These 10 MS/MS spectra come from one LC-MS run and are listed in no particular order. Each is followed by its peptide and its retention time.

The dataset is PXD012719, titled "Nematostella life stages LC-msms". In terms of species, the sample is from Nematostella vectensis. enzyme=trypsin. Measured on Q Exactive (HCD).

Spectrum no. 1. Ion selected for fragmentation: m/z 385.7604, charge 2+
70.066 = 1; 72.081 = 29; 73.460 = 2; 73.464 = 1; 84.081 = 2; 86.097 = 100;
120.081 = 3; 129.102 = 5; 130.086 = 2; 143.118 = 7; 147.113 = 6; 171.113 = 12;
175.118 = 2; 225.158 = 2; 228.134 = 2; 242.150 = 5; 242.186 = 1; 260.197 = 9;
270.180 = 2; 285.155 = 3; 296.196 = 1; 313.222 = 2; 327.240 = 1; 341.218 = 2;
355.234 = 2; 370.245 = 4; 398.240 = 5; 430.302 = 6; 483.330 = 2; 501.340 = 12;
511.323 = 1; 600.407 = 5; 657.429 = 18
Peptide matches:
#1 LGVAGIIK | confident
Peak assignments:
70.066 = 1 <?>; 72.081 = 29 <imm. V>; 73.460 = 2 <?>; 73.464 = 1 <?>; 84.081 = 2 <imm. K-NH3>; 86.097 = 100 <imm. L/I>;
120.081 = 3 <?>; 129.102 = 5 <y1-H2O>; 130.086 = 2 <y1-NH3>; 143.118 = 7 <a2>; 147.113 = 6 <y1>; 171.113 = 12 <b2>;
175.118 = 2 <?>; 225.158 = 2 <?>; 228.134 = 2 <int(GVA)>; 242.150 = 5 <int(AGI)>; 242.186 = 1 <a3>; 260.197 = 9 <y2>;
270.180 = 2 <b3>; 285.155 = 3 <int(GVAG)>; 296.196 = 1 <?>; 313.222 = 2 <a4>; 327.240 = 1 <?>; 341.218 = 2 <b4>;
355.234 = 2 <int(AGII)>; 370.245 = 4 <a5>; 398.240 = 5 <b5>; 430.302 = 6 <y4>; 483.330 = 2 <a6>; 501.340 = 12 <y5>;
511.323 = 1 <b6>; 600.407 = 5 <y6>; 657.429 = 18 <y7>
Elution time: 70.1 minutes

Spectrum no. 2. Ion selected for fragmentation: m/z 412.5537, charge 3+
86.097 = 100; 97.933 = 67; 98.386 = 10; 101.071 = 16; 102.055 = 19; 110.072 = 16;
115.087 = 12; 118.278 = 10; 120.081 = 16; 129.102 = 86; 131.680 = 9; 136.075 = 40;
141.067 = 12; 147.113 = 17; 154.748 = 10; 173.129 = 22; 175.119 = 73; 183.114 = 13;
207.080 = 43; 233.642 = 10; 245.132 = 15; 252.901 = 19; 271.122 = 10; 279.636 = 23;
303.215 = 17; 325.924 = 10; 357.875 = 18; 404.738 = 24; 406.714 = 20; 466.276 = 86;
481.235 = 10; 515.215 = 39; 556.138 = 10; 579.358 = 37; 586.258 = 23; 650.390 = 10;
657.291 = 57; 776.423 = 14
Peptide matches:
#1 GGREDAALYKR | confident
Peak assignments:
86.097 = 100 <imm. L/I>; 97.933 = 67 <?>; 98.386 = 10 <?>; 101.071 = 16 <?>; 102.055 = 19 <imm. E>; 110.072 = 16 <?>;
115.087 = 12 <?>; 118.278 = 10 <?>; 120.081 = 16 <?>; 129.102 = 86 <?>; 131.680 = 9 <?>; 136.075 = 40 <imm. Y>;
141.067 = 12 <?>; 147.113 = 17 <?>; 154.748 = 10 <?>; 173.129 = 22 <?>; 175.119 = 73 <y1>; 183.114 = 13 <?>;
207.080 = 43 <?>; 233.642 = 10 <y3^2+>; 245.132 = 15 <?>; 252.901 = 19 <?>; 271.122 = 10 <?>; 279.636 = 23 <?>;
303.215 = 17 <y2>; 325.924 = 10 <?>; 357.875 = 18 <?>; 404.738 = 24 <?>; 406.714 = 20 <?>; 466.276 = 86 <y3>;
481.235 = 10 <?>; 515.215 = 39 <b5>; 556.138 = 10 <?>; 579.358 = 37 <y4>; 586.258 = 23 <b6>; 650.390 = 10 <y5>;
657.291 = 57 <b7>; 776.423 = 14 <?>
Elution time: 44.5 minutes

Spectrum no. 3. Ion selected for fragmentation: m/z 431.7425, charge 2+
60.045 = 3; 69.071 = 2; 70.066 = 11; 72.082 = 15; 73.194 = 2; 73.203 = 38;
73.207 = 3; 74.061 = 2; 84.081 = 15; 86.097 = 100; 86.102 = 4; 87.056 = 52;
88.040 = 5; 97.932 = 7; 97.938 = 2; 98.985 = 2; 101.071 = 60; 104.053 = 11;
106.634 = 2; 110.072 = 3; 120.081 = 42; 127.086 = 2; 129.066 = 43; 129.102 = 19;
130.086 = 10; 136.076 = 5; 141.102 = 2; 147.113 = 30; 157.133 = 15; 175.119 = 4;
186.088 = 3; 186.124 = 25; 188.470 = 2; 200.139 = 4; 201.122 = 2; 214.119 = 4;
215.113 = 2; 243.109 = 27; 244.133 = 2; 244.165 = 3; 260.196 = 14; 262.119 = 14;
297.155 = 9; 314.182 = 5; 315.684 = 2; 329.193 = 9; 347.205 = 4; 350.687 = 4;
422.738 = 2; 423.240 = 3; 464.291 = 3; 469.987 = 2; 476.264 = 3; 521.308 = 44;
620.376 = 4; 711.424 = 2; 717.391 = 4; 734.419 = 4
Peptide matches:
#1 GANVGGFIK | confident
Peak assignments:
60.045 = 3 <?>; 69.071 = 2 <?>; 70.066 = 11 <?>; 72.082 = 15 <imm. V>; 73.194 = 2 <?>; 73.203 = 38 <?>;
73.207 = 3 <?>; 74.061 = 2 <?>; 84.081 = 15 <imm. K-NH3>; 86.097 = 100 <imm. L/I>; 86.102 = 4 <?>; 87.056 = 52 <imm. N>;
88.040 = 5 <?>; 97.932 = 7 <?>; 97.938 = 2 <?>; 98.985 = 2 <?>; 101.071 = 60 <a2>; 104.053 = 11 <?>;
106.634 = 2 <?>; 110.072 = 3 <?>; 120.081 = 42 <imm. F>; 127.086 = 2 <?>; 129.066 = 43 <b2>; 129.102 = 19 <y1-H2O>;
130.086 = 10 <y1-NH3>; 136.076 = 5 <?>; 141.102 = 2 <?>; 147.113 = 30 <y1>; 157.133 = 15 <?>; 175.119 = 4 <?>;
186.088 = 3 <int(AN)>; 186.124 = 25 <int(NV-CO)>; 188.470 = 2 <?>; 200.139 = 4 <?>; 201.122 = 2 <?>; 214.119 = 4 <int(NV)>;
215.113 = 2 <a3>; 243.109 = 27 <b3>; 244.133 = 2 <?>; 244.165 = 3 <?>; 260.196 = 14 <y2>; 262.119 = 14 <int(GGF)>;
297.155 = 9 <?>; 314.182 = 5 <?>; 315.684 = 2 <?>; 329.193 = 9 <?>; 347.205 = 4 <?>; 350.687 = 4 <?>;
422.738 = 2 <precursor-H2O^2+>; 423.240 = 3 <?>; 464.291 = 3 <y4>; 469.987 = 2 <?>; 476.264 = 3 <?>; 521.308 = 44 <y5>;
620.376 = 4 <y6>; 711.424 = 2 <?>; 717.391 = 4 <y7-NH3>; 734.419 = 4 <y7>
Elution time: 57.4 minutes

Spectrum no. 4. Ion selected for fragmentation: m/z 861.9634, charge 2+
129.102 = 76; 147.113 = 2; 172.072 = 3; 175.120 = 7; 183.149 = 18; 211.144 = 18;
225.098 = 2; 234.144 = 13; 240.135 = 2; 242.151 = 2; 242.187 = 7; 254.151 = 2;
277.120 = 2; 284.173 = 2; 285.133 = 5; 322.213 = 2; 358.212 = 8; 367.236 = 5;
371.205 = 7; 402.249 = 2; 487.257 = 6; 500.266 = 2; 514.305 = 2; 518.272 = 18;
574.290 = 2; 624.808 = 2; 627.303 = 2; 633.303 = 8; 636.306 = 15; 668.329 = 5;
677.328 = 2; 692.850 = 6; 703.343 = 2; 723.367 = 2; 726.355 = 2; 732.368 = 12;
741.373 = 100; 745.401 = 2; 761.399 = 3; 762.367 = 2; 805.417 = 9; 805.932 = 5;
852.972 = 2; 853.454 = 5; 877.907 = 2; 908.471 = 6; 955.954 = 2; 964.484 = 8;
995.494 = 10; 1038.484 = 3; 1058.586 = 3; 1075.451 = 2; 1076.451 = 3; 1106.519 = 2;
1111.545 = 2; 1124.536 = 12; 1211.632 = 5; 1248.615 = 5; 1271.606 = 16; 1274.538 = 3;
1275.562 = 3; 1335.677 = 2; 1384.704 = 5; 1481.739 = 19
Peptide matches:
#1 LKPLFESFKDFHSK | confident
Peak assignments:
129.102 = 76 <y1-H2O>; 147.113 = 2 <y1>; 172.072 = 3 <?>; 175.120 = 7 <?>; 183.149 = 18 <int(PL-CO)>; 211.144 = 18 <int(PL)>;
225.098 = 2 <int(HS)>; 234.144 = 13 <y2>; 240.135 = 2 <?>; 242.151 = 2 <?>; 242.187 = 7 <b2>; 254.151 = 2 <?>;
277.120 = 2 <int(FE)>; 284.173 = 2 <?>; 285.133 = 5 <int(FH)>; 322.213 = 2 <b3-NH3>; 358.212 = 8 <int(PLF)>; 367.236 = 5 <?>;
371.205 = 7 <y3>; 402.249 = 2 <?>; 487.257 = 6 <int(PLFE)>; 500.266 = 2 <y4-H2O>; 514.305 = 2 <?>; 518.272 = 18 <y4>;
574.290 = 2 <int(PLFES)>; 624.808 = 2 <?>; 627.303 = 2 <y10-H2O^2+>; 633.303 = 8 <y5>; 636.306 = 15 <y10^2+>; 668.329 = 5 <?>;
677.328 = 2 <?>; 692.850 = 6 <y11^2+>; 703.343 = 2 <?>; 723.367 = 2 <?>; 726.355 = 2 <?>; 732.368 = 12 <y12-H2O^2+>;
741.373 = 100 <y12^2+>; 745.401 = 2 <b12^2+>; 761.399 = 3 <y6>; 762.367 = 2 <?>; 805.417 = 9 <y13^2+>; 805.932 = 5 <?>;
852.972 = 2 <precursor-H2O^2+>; 853.454 = 5 <precursor-NH3^2+>; 877.907 = 2 <?>; 908.471 = 6 <y7>; 955.954 = 2 <?>; 964.484 = 8 <?>;
995.494 = 10 <y8>; 1038.484 = 3 <?>; 1058.586 = 3 <?>; 1075.451 = 2 <?>; 1076.451 = 3 <?>; 1106.519 = 2 <y9-H2O>;
1111.545 = 2 <?>; 1124.536 = 12 <y9>; 1211.632 = 5 <?>; 1248.615 = 5 <?>; 1271.606 = 16 <y10>; 1274.538 = 3 <?>;
1275.562 = 3 <?>; 1335.677 = 2 <b11-NH3>; 1384.704 = 5 <y11>; 1481.739 = 19 <y12>
Elution time: 70.7 minutes

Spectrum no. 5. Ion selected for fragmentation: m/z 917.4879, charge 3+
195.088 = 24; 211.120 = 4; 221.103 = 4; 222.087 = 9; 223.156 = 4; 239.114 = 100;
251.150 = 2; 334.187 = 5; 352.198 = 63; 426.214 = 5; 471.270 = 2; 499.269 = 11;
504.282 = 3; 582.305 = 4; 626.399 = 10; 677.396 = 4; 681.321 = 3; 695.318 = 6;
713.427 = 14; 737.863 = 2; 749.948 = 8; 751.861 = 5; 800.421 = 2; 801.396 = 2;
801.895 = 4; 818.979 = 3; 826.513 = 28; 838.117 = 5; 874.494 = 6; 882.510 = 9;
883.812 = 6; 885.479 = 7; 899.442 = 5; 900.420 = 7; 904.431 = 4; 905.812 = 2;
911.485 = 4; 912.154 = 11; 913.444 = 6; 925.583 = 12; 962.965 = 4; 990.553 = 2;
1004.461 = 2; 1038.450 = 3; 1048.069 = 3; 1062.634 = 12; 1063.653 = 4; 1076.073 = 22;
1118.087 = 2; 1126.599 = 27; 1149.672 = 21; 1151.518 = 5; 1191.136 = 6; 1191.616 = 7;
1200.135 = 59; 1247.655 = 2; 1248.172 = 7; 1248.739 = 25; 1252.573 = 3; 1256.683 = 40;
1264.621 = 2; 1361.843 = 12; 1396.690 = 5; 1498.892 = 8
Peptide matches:
#1 THIFTGNTDQHHIVSHVISPAVIAR | confident
Peak assignments:
195.088 = 24 <?>; 211.120 = 4 <a2>; 221.103 = 4 <b2-H2O>; 222.087 = 9 <?>; 223.156 = 4 <int(HI-CO)>; 239.114 = 100 <b2>;
251.150 = 2 <int(HI)>; 334.187 = 5 <b3-H2O>; 352.198 = 63 <b3>; 426.214 = 5 <?>; 471.270 = 2 <a4>; 499.269 = 11 <b4>;
504.282 = 3 <?>; 582.305 = 4 <b5-H2O>; 626.399 = 10 <y6>; 677.396 = 4 <?>; 681.321 = 3 <?>; 695.318 = 6 <b12^2+>;
713.427 = 14 <y7>; 737.863 = 2 <?>; 749.948 = 8 <y14^2+>; 751.861 = 5 <b13^2+>; 800.421 = 2 <y22^3+>; 801.396 = 2 <b14^2+>;
801.895 = 4 <b14^2+ isotope>; 818.979 = 3 <?>; 826.513 = 28 <y8>; 838.117 = 5 <y23^3+>; 874.494 = 6 <?>; 882.510 = 9 <y16^2+>;
883.812 = 6 <y24^3+>; 885.479 = 7 <?>; 899.442 = 5 <?>; 900.420 = 7 <?>; 904.431 = 4 <b16-H2O^2+>; 905.812 = 2 <?>;
911.485 = 4 <precursor-H2O^3+>; 912.154 = 11 <?>; 913.444 = 6 <b16^2+>; 925.583 = 12 <y9>; 962.965 = 4 <b17^2+>; 990.553 = 2 <y18^2+>;
1004.461 = 2 <?>; 1038.450 = 3 <?>; 1048.069 = 3 <?>; 1062.634 = 12 <y10>; 1063.653 = 4 <?>; 1076.073 = 22 <y20^2+>;
1118.087 = 2 <y21-NH3^2+>; 1126.599 = 27 <y21^2+>; 1149.672 = 21 <y11>; 1151.518 = 5 <?>; 1191.136 = 6 <y22-H2O^2+>; 1191.616 = 7 <y22-NH3^2+>;
1200.135 = 59 <y22^2+>; 1247.655 = 2 <y23-H2O^2+>; 1248.172 = 7 <y23-NH3^2+>; 1248.739 = 25 <y12>; 1252.573 = 3 <b11>; 1256.683 = 40 <y23^2+>;
1264.621 = 2 <?>; 1361.843 = 12 <y13>; 1396.690 = 5 <?>; 1498.892 = 8 <y14>
Elution time: 66.2 minutes

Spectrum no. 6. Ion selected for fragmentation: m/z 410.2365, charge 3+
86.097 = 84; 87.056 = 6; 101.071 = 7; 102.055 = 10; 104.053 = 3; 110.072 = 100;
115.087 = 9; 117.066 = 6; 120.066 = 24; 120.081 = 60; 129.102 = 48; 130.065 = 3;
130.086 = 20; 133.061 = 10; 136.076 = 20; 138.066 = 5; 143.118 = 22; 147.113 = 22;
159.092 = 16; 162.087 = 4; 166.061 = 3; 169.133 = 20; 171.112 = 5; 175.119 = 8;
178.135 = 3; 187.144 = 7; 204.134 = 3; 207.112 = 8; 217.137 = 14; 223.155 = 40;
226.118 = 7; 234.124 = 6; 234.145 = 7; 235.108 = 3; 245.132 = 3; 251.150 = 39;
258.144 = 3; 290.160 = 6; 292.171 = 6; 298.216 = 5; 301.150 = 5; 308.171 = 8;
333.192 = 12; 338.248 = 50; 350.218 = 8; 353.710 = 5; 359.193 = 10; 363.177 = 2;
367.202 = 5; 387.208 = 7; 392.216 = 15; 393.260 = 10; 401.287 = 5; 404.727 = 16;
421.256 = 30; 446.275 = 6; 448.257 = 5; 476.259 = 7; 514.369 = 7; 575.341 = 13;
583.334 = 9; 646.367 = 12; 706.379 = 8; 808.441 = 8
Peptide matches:
#1 HIGLPQHLWK | confident
Peak assignments:
86.097 = 84 <imm. L/I>; 87.056 = 6 <?>; 101.071 = 7 <imm. Q>; 102.055 = 10 <?>; 104.053 = 3 <?>; 110.072 = 100 <imm. H>;
115.087 = 9 <?>; 117.066 = 6 <?>; 120.066 = 24 <?>; 120.081 = 60 <?>; 129.102 = 48 <y1-H2O>; 130.065 = 3 <?>;
130.086 = 20 <y1-NH3>; 133.061 = 10 <?>; 136.076 = 20 <?>; 138.066 = 5 <?>; 143.118 = 22 <int(IG-CO)>; 147.113 = 22 <y1>;
159.092 = 16 <imm. W>; 162.087 = 4 <?>; 166.061 = 3 <?>; 169.133 = 20 <?>; 171.112 = 5 <int(IG)>; 175.119 = 8 <?>;
178.135 = 3 <?>; 187.144 = 7 <?>; 204.134 = 3 <?>; 207.112 = 8 <?>; 217.137 = 14 <?>; 223.155 = 40 <a2>;
226.118 = 7 <int(PQ)>; 234.124 = 6 <?>; 234.145 = 7 <?>; 235.108 = 3 <?>; 245.132 = 3 <?>; 251.150 = 39 <b2>;
258.144 = 3 <?>; 290.160 = 6 <b3-H2O>; 292.171 = 6 <y4^2+>; 298.216 = 5 <?>; 301.150 = 5 <?>; 308.171 = 8 <b3>;
333.192 = 12 <y2>; 338.248 = 50 <?>; 350.218 = 8 <?>; 353.710 = 5 <?>; 359.193 = 10 <?>; 363.177 = 2 <int(PQH)>;
367.202 = 5 <?>; 387.208 = 7 <?>; 392.216 = 15 <b7^2+>; 393.260 = 10 <a4>; 401.287 = 5 <?>; 404.727 = 16 <y6^2+>;
421.256 = 30 <b4>; 446.275 = 6 <y3>; 448.257 = 5 <?>; 476.259 = 7 <int(LPQH)>; 514.369 = 7 <?>; 575.341 = 13 <?>;
583.334 = 9 <y4>; 646.367 = 12 <b6>; 706.379 = 8 <?>; 808.441 = 8 <y6>
Elution time: 61.4 minutes

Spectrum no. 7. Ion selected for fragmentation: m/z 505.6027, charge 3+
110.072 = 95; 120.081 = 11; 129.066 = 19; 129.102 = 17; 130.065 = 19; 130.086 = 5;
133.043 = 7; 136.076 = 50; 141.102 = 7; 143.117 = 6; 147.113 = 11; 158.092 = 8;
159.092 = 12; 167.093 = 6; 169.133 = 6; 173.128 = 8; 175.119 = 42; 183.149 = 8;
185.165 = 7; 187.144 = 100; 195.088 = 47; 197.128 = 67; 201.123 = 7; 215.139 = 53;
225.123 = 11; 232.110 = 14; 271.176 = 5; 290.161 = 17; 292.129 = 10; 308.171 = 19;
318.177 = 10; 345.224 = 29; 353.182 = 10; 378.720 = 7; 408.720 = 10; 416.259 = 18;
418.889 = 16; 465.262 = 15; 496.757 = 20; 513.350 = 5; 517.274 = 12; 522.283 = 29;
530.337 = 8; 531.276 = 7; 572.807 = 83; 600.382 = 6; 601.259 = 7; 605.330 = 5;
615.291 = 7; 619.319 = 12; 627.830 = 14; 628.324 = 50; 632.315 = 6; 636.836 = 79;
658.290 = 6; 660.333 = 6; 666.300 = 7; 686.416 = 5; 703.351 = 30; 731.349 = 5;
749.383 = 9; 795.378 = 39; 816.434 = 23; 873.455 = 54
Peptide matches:
#1 EIQTNLREDLQR | confident
Peak assignments:
110.072 = 95 <?>; 120.081 = 11 <?>; 129.066 = 19 <?>; 129.102 = 17 <?>; 130.065 = 19 <?>; 130.086 = 5 <?>;
133.043 = 7 <?>; 136.076 = 50 <?>; 141.102 = 7 <?>; 143.117 = 6 <?>; 147.113 = 11 <?>; 158.092 = 8 <y1-NH3>;
159.092 = 12 <?>; 167.093 = 6 <?>; 169.133 = 6 <?>; 173.128 = 8 <?>; 175.119 = 42 <y1>; 183.149 = 8 <?>;
185.165 = 7 <?>; 187.144 = 100 <?>; 195.088 = 47 <?>; 197.128 = 67 <?>; 201.123 = 7 <?>; 215.139 = 53 <a2>;
225.123 = 11 <b2-H2O>; 232.110 = 14 <?>; 271.176 = 5 <?>; 290.161 = 17 <?>; 292.129 = 10 <?>; 308.171 = 19 <?>;
318.177 = 10 <?>; 345.224 = 29 <?>; 353.182 = 10 <b3-H2O>; 378.720 = 7 <?>; 408.720 = 10 <y6^2+>; 416.259 = 18 <y3>;
418.889 = 16 <?>; 465.262 = 15 <y7^2+>; 496.757 = 20 <?>; 513.350 = 5 <?>; 517.274 = 12 <?>; 522.283 = 29 <y8^2+>;
530.337 = 8 <?>; 531.276 = 7 <?>; 572.807 = 83 <y9^2+>; 600.382 = 6 <?>; 601.259 = 7 <?>; 605.330 = 5 <?>;
615.291 = 7 <?>; 619.319 = 12 <?>; 627.830 = 14 <y10-H2O^2+>; 628.324 = 50 <y10-NH3^2+>; 632.315 = 6 <?>; 636.836 = 79 <y10^2+>;
658.290 = 6 <?>; 660.333 = 6 <y5>; 666.300 = 7 <?>; 686.416 = 5 <?>; 703.351 = 30 <?>; 731.349 = 5 <?>;
749.383 = 9 <?>; 795.378 = 39 <?>; 816.434 = 23 <y6>; 873.455 = 54 <?>
Likely interfering peptide: HGLWGDGLR/2 at m/z 505.76, with b2 195.088, b3 308.171, y3 345.224, y5 517.274, b6 666.300, y6 703.351, y8 873.455
Elution time: 59.3 minutes

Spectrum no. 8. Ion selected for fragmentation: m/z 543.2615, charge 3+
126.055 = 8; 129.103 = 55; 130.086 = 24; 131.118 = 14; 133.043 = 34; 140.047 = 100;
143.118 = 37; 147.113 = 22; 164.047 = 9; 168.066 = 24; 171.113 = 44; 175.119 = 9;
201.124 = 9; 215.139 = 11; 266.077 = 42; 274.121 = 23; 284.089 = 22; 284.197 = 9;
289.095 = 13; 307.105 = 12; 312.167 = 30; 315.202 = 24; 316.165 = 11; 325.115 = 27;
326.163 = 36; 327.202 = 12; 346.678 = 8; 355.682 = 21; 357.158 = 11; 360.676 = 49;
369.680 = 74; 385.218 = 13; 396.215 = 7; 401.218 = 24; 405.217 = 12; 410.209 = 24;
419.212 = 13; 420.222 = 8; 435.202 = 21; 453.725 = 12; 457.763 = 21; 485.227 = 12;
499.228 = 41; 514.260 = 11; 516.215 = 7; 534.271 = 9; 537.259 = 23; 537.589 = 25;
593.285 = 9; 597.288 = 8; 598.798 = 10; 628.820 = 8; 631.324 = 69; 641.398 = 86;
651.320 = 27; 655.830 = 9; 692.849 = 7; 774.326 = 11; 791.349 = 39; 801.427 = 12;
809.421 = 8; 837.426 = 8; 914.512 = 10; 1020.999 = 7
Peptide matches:
#1 IRDEHSVC[Carbamidomethyl]PVC[Carbamidomethyl]QK | confident
Peak assignments:
126.055 = 8 <?>; 129.103 = 55 <y1-H2O>; 130.086 = 24 <y1-NH3>; 131.118 = 14 <?>; 133.043 = 34 <imm. C(cam)>; 140.047 = 100 <?>;
143.118 = 37 <?>; 147.113 = 22 <y1>; 164.047 = 9 <?>; 168.066 = 24 <?>; 171.113 = 44 <?>; 175.119 = 9 <?>;
201.124 = 9 <?>; 215.139 = 11 <?>; 266.077 = 42 <?>; 274.121 = 23 <?>; 284.089 = 22 <?>; 284.197 = 9 <?>;
289.095 = 13 <?>; 307.105 = 12 <?>; 312.167 = 30 <?>; 315.202 = 24 <?>; 316.165 = 11 <y5^2+>; 325.115 = 27 <?>;
326.163 = 36 <b5^2+>; 327.202 = 12 <?>; 346.678 = 8 <?>; 355.682 = 21 <?>; 357.158 = 11 <int(VC[Carbamidomethyl]P)>; 360.676 = 49 <b6-H2O^2+>;
369.680 = 74 <b6^2+>; 385.218 = 13 <b3>; 396.215 = 7 <?>; 401.218 = 24 <?>; 405.217 = 12 <?>; 410.209 = 24 <b7-H2O^2+>;
419.212 = 13 <b7^2+>; 420.222 = 8 <?>; 435.202 = 21 <y3>; 453.725 = 12 <?>; 457.763 = 21 <?>; 485.227 = 12 <?>;
499.228 = 41 <b8^2+>; 514.260 = 11 <b4>; 516.215 = 7 <?>; 534.271 = 9 <y4>; 537.259 = 23 <precursor-H2O^3+>; 537.589 = 25 <precursor-NH3^3+>;
593.285 = 9 <?>; 597.288 = 8 <b10^2+>; 598.798 = 10 <?>; 628.820 = 8 <?>; 631.324 = 69 <y5>; 641.398 = 86 <?>;
651.320 = 27 <b5>; 655.830 = 9 <?>; 692.849 = 7 <?>; 774.326 = 11 <y6-NH3>; 791.349 = 39 <y6>; 801.427 = 12 <?>;
809.421 = 8 <a7>; 837.426 = 8 <b7>; 914.512 = 10 <?>; 1020.999 = 7 <?>
Elution time: 45.8 minutes

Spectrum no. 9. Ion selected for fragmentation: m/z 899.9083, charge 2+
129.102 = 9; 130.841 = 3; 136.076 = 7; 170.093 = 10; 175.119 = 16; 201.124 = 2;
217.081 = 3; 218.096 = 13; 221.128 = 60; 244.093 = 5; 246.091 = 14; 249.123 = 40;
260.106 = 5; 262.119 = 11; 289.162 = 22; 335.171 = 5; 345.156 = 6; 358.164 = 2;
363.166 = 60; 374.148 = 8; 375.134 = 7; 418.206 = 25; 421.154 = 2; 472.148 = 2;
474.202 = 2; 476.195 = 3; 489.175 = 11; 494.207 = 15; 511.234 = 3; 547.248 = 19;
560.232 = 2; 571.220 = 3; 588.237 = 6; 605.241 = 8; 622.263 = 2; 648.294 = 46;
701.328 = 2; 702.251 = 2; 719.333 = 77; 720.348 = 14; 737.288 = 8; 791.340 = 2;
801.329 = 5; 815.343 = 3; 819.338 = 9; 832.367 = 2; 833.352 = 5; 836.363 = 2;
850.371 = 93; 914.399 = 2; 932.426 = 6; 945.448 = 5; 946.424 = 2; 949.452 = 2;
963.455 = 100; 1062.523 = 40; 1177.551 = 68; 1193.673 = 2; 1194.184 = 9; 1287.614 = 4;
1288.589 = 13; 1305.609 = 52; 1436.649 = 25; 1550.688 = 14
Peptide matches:
#1 TFNMQDVLMATEENR | confident
Peak assignments:
129.102 = 9 <?>; 130.841 = 3 <?>; 136.076 = 7 <?>; 170.093 = 10 <?>; 175.119 = 16 <y1>; 201.124 = 2 <?>;
217.081 = 3 <?>; 218.096 = 13 <int(NM-CO)>; 221.128 = 60 <a2>; 244.093 = 5 <int(QD)>; 246.091 = 14 <int(NM)>; 249.123 = 40 <b2>;
260.106 = 5 <int(MQ)>; 262.119 = 11 <int(FN)>; 289.162 = 22 <y2>; 335.171 = 5 <a3>; 345.156 = 6 <b3-H2O>; 358.164 = 2 <?>;
363.166 = 60 <b3>; 374.148 = 8 <int(NMQ)>; 375.134 = 7 <int(MQD)>; 418.206 = 25 <y3>; 421.154 = 2 <?>; 472.148 = 2 <?>;
474.202 = 2 <int(MQDV)>; 476.195 = 3 <b4-H2O>; 489.175 = 11 <int(NMQD)>; 494.207 = 15 <b4>; 511.234 = 3 <?>; 547.248 = 19 <y4>;
560.232 = 2 <?>; 571.220 = 3 <?>; 588.237 = 6 <?>; 605.241 = 8 <b5-NH3>; 622.263 = 2 <b5>; 648.294 = 46 <y5>;
701.328 = 2 <?>; 702.251 = 2 <?>; 719.333 = 77 <y6>; 720.348 = 14 <?>; 737.288 = 8 <b6>; 791.340 = 2 <?>;
801.329 = 5 <?>; 815.343 = 3 <?>; 819.338 = 9 <b7-NH3>; 832.367 = 2 <y7-H2O>; 833.352 = 5 <y7-NH3>; 836.363 = 2 <b7>;
850.371 = 93 <y7>; 914.399 = 2 <?>; 932.426 = 6 <b8-NH3>; 945.448 = 5 <y8-H2O>; 946.424 = 2 <y8-NH3>; 949.452 = 2 <b8>;
963.455 = 100 <y8>; 1062.523 = 40 <y9>; 1177.551 = 68 <y10>; 1193.673 = 2 <?>; 1194.184 = 9 <?>; 1287.614 = 4 <?>;
1288.589 = 13 <y11-NH3>; 1305.609 = 52 <y11>; 1436.649 = 25 <y12>; 1550.688 = 14 <y13>
Elution time: 112.4 minutes

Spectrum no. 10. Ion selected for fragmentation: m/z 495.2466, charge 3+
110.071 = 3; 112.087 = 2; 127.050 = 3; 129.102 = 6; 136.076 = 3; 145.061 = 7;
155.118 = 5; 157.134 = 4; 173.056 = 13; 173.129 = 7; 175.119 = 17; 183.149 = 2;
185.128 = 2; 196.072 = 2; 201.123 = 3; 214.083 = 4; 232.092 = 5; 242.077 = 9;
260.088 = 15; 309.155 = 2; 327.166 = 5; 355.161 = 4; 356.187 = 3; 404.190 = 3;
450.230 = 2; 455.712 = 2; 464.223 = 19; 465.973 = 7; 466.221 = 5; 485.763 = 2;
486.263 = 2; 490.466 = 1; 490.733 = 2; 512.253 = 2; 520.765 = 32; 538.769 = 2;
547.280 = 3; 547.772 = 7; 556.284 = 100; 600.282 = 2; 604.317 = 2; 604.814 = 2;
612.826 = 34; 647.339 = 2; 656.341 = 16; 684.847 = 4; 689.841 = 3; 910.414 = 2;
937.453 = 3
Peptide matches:
#1 DGSIAISERENHR | confident
Peak assignments:
110.071 = 3 <imm. H>; 112.087 = 2 <imm. R-NH3>; 127.050 = 3 <?>; 129.102 = 6 <?>; 136.076 = 3 <?>; 145.061 = 7 <a2>;
155.118 = 5 <?>; 157.134 = 4 <int(IA-CO)>; 173.056 = 13 <b2>; 173.129 = 7 <int(SI-CO)>; 175.119 = 17 <y1>; 183.149 = 2 <?>;
185.128 = 2 <int(IA)>; 196.072 = 2 <?>; 201.123 = 3 <int(SI)>; 214.083 = 4 <?>; 232.092 = 5 <a3>; 242.077 = 9 <b3-H2O>;
260.088 = 15 <b3>; 309.155 = 2 <?>; 327.166 = 5 <?>; 355.161 = 4 <b4-H2O>; 356.187 = 3 <y5^2+>; 404.190 = 3 <?>;
450.230 = 2 <?>; 455.712 = 2 <y7-NH3^2+>; 464.223 = 19 <y7^2+>; 465.973 = 7 <?>; 466.221 = 5 <?>; 485.763 = 2 <?>;
486.263 = 2 <int(ISER)>; 490.466 = 1 <?>; 490.733 = 2 <?>; 512.253 = 2 <y8-NH3^2+>; 520.765 = 32 <y8^2+>; 538.769 = 2 <?>;
547.280 = 3 <y9-H2O^2+>; 547.772 = 7 <y9-NH3^2+>; 556.284 = 100 <y9^2+>; 600.282 = 2 <?>; 604.317 = 2 <y10-NH3^2+>; 604.814 = 2 <y10-NH3^2+ isotope>;
612.826 = 34 <y10^2+>; 647.339 = 2 <y11-H2O^2+>; 656.341 = 16 <y11^2+>; 684.847 = 4 <y12^2+>; 689.841 = 3 <?>; 910.414 = 2 <y7-NH3>;
937.453 = 3 <?>
Elution time: 46.5 minutes